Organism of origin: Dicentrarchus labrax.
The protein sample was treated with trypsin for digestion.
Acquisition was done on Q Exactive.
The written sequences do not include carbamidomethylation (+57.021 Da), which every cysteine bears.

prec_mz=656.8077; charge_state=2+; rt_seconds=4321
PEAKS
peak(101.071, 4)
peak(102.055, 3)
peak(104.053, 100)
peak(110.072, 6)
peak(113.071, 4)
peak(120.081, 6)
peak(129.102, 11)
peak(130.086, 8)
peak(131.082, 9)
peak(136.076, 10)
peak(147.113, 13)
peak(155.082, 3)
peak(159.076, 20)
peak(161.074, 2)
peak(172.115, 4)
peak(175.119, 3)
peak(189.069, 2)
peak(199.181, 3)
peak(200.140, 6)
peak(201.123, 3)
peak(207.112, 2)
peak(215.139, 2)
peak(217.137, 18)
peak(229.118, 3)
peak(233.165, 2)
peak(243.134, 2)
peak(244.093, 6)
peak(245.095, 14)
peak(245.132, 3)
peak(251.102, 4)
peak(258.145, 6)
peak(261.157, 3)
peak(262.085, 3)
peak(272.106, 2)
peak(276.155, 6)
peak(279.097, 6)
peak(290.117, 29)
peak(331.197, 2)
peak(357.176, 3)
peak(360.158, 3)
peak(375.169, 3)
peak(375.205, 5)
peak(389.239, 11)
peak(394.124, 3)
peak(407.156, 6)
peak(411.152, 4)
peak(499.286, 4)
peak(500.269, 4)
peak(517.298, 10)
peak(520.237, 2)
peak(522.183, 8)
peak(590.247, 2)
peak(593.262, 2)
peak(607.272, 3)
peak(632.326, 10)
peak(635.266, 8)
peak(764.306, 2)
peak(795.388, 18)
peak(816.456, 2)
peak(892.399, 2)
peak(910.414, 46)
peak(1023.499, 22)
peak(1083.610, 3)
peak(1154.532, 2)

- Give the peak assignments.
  [(147.113, "y1 +K"), (276.155, "y2 +E"), (389.239, "y3 +L"), (517.298, "y4 +Q"), (632.326, "y5 +D"), (795.388, "y6 +Y"), (910.414, "y7 +D"), (1023.499, "y8 +I"), (1154.532, "y9 +M"), (159.076, "b2 +TG"), (290.117, "b3 +M"), (129.102, "y1-H2O"), (130.086, "y1-NH3"), (258.145, "y2-H2O"), (499.286, "y4-H2O"), (500.269, "y4-NH3"), (892.399, "y7-H2O"), (272.106, "b3-H2O"), (131.082, "a2"), (161.074, "internal-GM-CO"), (189.069, "internal-GM"), (201.123, "internal-ID-CO"), (215.139, "internal-LE-CO"), (217.137, "internal-MI-CO"), (229.118, "internal-ID"), (243.134, "internal-LE"), (244.093, "internal-DQ"), (245.132, "internal-MI"), (251.102, "internal-DY-CO"), (279.097, "internal-DY"), (357.176, "internal-DQL"), (360.158, "internal-MID"), (394.124, "internal-DYD"), (407.156, "internal-YDQ"), (520.237, "internal-YDQL"), (522.183, "internal-DYDQ"), (101.071, "Q immonium"), (102.055, "E immonium"), (104.053, "M immonium"), (136.076, "Y immonium")]

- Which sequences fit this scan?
  1. TGMIDYDQLEK, probability 99%